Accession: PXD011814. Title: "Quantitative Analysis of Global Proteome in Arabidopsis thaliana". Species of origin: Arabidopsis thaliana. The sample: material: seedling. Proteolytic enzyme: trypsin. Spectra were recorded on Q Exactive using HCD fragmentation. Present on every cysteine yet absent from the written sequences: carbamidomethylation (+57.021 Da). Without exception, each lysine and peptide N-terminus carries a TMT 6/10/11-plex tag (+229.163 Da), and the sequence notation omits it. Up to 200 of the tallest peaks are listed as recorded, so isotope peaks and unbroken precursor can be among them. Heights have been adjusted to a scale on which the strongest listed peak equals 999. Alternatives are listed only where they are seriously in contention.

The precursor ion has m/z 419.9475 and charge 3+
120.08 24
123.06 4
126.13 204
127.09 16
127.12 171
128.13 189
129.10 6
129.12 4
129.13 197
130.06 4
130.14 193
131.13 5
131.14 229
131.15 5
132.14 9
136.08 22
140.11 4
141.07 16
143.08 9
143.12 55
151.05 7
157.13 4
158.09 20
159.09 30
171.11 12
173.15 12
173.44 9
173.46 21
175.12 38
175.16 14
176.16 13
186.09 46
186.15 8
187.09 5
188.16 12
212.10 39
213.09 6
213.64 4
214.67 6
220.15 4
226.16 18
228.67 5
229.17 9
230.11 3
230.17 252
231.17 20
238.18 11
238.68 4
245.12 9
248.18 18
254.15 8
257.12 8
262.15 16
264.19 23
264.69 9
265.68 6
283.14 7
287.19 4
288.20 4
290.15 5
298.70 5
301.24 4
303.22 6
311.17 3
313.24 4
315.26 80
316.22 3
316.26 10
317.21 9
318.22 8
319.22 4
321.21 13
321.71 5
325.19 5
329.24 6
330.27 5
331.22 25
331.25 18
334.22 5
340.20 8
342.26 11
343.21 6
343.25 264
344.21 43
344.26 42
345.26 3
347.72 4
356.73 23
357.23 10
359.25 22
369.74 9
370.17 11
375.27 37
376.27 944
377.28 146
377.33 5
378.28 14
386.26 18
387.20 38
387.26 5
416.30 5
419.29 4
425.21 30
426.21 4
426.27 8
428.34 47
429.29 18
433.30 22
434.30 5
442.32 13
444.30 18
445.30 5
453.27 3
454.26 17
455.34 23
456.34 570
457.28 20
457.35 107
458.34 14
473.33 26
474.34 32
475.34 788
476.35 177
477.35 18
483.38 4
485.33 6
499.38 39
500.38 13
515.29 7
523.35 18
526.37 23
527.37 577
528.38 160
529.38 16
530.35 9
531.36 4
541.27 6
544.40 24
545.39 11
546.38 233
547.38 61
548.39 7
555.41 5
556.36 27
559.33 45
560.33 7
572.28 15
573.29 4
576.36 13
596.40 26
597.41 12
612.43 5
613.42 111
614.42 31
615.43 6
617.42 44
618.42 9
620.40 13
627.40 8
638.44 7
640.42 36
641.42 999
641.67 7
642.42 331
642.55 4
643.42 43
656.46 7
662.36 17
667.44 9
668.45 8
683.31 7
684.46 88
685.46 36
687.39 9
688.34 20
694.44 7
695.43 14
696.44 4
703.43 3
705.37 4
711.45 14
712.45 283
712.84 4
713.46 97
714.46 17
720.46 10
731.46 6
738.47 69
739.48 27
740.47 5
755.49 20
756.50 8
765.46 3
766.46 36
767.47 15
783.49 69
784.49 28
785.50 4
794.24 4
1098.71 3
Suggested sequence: LLANAAVK
Reliability: confident
Elemental formula: C52[13C]8H106N12[15N]2O14; Backbone bonds with an ion: 7 of 7
Peak labels: b4 (641.42), y1 (376.27), y2 (475.34), b3 (527.37), b2 (456.34), b4+i (642.42), b5 (712.45), b1 (343.25), intact tag (230.17), y3 (546.38), tag reporter (131.14), tag reporter (126.13), tag reporter (129.13), tag reporter (130.14), tag reporter (128.13), y2+i (476.35), tag reporter (127.12), b3+i (528.38), y1+i (377.28), a4 (613.42), b5+i (713.46), a5 (684.46), a1 (315.26), b6 (783.49), y3+i (547.38), int(AV-28) (143.12), a2 (428.34), int(AN) (186.09), y4 (617.42), b4+2i (643.42), b1+i (344.26), a3 (499.38), a5+i (685.46), b6-17 (766.46), a4+i (614.42), b6+i (784.49), y1-17 (359.25), int(AN-28) (158.09), intact tag+i (231.17), a6 (755.49), y2+2i (477.35), b5+2i (714.46), b3+2i (529.38), b6-17+i (767.47), b5-17 (695.43), y1+2i (378.28), a3+i (500.38), int(AV) (171.11), y2^2 (238.18), a1+i (316.26), tag reporter+i (132.14), int(AA) (143.08), y4+i (618.42), int(ANA) (257.12), a6+i (756.50), y3+2i (548.39), b5-18 (694.44), a4+2i (615.43), y5 (731.46), int(AN)+i (187.09), tag reporter (131.15), y2^2+i (238.68), b6+2i (785.50), b1+2i (345.26)